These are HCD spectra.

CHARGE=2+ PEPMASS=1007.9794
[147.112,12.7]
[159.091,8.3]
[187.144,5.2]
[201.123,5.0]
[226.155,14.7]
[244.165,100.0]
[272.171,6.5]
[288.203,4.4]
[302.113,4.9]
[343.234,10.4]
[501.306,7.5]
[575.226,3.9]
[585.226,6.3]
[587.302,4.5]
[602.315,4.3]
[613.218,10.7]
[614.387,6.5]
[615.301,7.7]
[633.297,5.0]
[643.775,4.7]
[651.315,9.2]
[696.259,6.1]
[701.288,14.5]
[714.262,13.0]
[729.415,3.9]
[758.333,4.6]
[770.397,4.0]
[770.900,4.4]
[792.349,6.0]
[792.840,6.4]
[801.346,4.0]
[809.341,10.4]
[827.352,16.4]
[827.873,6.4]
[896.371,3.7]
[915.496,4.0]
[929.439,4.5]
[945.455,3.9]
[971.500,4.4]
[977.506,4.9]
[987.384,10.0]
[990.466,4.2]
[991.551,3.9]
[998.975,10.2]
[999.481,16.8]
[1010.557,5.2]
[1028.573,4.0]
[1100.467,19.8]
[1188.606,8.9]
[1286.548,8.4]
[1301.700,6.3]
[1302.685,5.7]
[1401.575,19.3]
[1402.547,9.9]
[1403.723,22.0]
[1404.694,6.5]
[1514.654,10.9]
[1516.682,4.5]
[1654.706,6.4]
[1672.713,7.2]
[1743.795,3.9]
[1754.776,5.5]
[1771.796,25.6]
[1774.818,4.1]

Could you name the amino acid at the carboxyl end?
It is lysine (K).

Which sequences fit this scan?
SASDDHTIC[+57.0215]LWDISAVPK
Est. probability: 99%
Close rivals: none found

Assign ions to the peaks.
147.112 -> y1, 159.091 -> immonium W, 201.123 -> int IS, 226.155 -> y2-H2O, 244.165 -> y2, 302.113 -> int WD, 343.234 -> y3, 501.306 -> y5, 575.226 -> int C[+57.0215]LWD, 585.226 -> a6, 613.218 -> b6, 614.387 -> y6, 643.775 -> b11++, 696.259 -> b7-H2O, 701.288 -> b12++, 714.262 -> b7, 729.415 -> y7, 770.397 -> y13++, 770.900 -> y13++ isotope, 792.349 -> b14-H2O++, 801.346 -> b14++, 809.341 -> b8-H2O, 827.352 -> b8, 827.873 -> b15-H2O++, 915.496 -> y8, 987.384 -> b9, 998.975 -> p-H2O++, 999.481 -> p-NH3++, 1010.557 -> y9-H2O, 1028.573 -> y9, 1100.467 -> b10, 1188.606 -> y10, 1286.548 -> b11, 1301.700 -> y11, 1401.575 -> b12, 1514.654 -> b13, 1654.706 -> b15-H2O, 1672.713 -> b15, 1743.795 -> a16, 1771.796 -> b16

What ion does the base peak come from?
m/z 244.165 is assigned as y2, that is, the last 2 residues (PK), charge 1+.

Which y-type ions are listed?
y1, y2, y3, y5, y6, y7, y8, y9, y10, y11 and y13.

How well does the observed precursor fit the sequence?
Against the calculated m/z of 1007.9806, the error is -1.2 ppm.